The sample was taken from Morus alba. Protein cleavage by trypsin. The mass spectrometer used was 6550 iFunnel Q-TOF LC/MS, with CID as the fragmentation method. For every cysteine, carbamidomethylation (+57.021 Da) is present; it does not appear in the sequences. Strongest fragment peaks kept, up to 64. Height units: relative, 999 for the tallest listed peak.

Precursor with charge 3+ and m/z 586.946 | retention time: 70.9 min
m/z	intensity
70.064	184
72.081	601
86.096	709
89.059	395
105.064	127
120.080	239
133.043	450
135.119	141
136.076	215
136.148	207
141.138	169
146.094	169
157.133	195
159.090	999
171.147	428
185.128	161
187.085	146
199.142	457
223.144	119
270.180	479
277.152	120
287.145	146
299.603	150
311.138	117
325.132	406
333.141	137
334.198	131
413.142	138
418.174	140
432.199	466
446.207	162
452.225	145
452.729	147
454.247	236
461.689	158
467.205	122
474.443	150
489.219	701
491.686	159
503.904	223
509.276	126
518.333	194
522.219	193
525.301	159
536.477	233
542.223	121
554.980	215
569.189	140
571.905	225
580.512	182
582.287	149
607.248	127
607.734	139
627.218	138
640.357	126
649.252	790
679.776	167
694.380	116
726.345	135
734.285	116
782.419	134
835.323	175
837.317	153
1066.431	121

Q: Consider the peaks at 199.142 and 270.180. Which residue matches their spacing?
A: The step is 71.038; alanine (A) has residue mass 71.037 and matches it.

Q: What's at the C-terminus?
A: R (arginine).

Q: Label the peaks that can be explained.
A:
imm(P): 70.064
imm(V): 72.081
imm(L/I): 86.096
imm(F): 120.080
imm(C(cam)): 133.043
imm(Y): 136.076
AI-CO internal: 157.133
imm(W): 159.090
a2: 171.147
AI internal: 185.128
b2: 199.142
b3: 270.180
IY internal: 277.152
YF internal: 311.138
y5++: 325.132
y6++: 418.174
y3: 432.199
y7++: 461.689
y4: 489.219
y10++: 607.248
y5: 649.252
y11-H2O++: 679.776
y6: 835.323
y9: 1066.431

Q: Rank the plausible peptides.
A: VVAIYFSGSWCGPCR
P(correct): 90%

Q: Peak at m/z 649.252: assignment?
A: mz=649.252; ion=y5; description=the last 5 residues (CGPCR), charge 1+

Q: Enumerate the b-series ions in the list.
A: b2 and b3.

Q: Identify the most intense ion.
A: Assignment for m/z 159.090: imm(W), i.e. the immonium ion of tryptophan.